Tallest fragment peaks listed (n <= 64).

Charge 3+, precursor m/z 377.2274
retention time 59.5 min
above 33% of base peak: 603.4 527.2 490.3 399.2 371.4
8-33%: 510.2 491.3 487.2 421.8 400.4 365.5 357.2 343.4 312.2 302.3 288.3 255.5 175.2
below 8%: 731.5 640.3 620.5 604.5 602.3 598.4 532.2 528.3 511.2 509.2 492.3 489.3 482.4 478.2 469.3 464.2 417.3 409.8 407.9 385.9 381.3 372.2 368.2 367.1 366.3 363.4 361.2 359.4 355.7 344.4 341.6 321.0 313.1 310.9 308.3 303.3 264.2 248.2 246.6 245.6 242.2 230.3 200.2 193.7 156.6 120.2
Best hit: [+42.0106]-DELQLLK[+229.1629] (confidence 65%)
Precursor neutral mass: 1128.660 Da
Assigned peaks: 312.2: b5-H2O++ | 365.5: y4++ | 371.4: precursor-H2O+++ | 487.2: y6++ | 489.3: y2 | 510.2: b4-H2O

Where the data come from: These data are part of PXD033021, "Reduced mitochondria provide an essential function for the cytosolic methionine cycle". The material is from Paratrimastix pyriformis. Sample details: material: cells; tmt channels: differential centrifugation subcellular fractions (LOPIT). Digested with trypsin. Instrument used: Orbitrap Fusion. Fragmentation used: CID. Expect fragment mass errors of up to 0.5 m/z.